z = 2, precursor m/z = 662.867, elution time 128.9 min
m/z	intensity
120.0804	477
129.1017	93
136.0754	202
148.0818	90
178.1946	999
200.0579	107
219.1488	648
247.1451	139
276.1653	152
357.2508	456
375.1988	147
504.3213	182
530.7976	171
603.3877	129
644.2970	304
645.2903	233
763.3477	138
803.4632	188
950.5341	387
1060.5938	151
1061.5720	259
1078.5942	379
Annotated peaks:
357.2508 → y3
504.3213 → y4
603.3877 → y5
803.4632 → y7
950.5341 → y8
1078.5942 → y9
247.1451 → b2
375.1988 → b3
129.1017 → y1-H2O
1060.5938 → y9-H2O
1061.5720 → y9-NH3
530.7976 → y9-H2O²⁺
219.1488 → a2
120.0804 → imm(F)
Proposed sequence: FVQFAEVFPLK, secure, 99%
Calculated monoisotopic mass: 1323.7227 Da

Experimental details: Material from Homo sapiens was analysed. The sample: material: retinal pigment epithelium, organelle-enriched fraction; clinical group: early AMD (Minnesota Grading System stage 2). Proteins were subjected to digestion with trypsin. Spectrometer: Orbitrap Fusion Lumos.